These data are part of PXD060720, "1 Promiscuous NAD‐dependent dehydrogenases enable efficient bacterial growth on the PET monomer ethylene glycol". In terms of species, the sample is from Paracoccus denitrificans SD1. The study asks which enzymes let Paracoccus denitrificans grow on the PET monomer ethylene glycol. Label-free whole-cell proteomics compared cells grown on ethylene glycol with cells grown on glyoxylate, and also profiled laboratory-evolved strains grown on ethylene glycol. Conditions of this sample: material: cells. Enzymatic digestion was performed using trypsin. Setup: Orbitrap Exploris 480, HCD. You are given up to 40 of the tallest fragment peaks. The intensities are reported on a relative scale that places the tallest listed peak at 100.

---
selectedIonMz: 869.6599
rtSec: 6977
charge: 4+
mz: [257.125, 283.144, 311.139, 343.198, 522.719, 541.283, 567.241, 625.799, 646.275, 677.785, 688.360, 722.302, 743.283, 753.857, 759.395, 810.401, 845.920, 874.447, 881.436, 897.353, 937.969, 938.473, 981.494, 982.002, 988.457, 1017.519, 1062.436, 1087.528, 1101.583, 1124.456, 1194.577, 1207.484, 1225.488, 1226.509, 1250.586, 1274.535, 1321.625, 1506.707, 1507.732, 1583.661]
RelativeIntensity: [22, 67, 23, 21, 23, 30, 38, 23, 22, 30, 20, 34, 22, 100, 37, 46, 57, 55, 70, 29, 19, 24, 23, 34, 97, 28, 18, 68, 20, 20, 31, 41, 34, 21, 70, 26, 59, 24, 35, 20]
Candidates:
- FYPGEETNDATFAASLAALGQAYVNDAFSAAHR: almost certain
Molecular formula: C155H223N41O51
Error: -0.3 ppm
Intensity explained: 71%
Cleavages seen: 16 of 32
Organism: Paracoccus denitrificans
Order not fixed by the main ion series: F1-Y2, P3-A10, F12-A14, G20-Q21, N25-D26, S29-R33
Fragment ions:
257.125 → GQA internal
283.144 → a2
311.139 → b2
343.198 → AASL internal
541.283 → y5
625.799 → y11^2
688.360 → y6
753.857 → y14^2
759.395 → y7
810.401 → y15^2
845.920 → y16^2
881.436 → y17^2
937.969 → y18^2
938.473 → y18^2+i
981.494 → y19^2
982.002 → y19^2+i
988.457 → y9
1087.528 → y10
1124.456 → b10
1207.484 → b11-18
1225.488 → b11
1250.586 → y11
1321.625 → y12
1506.707 → y14
1583.661 → b15-18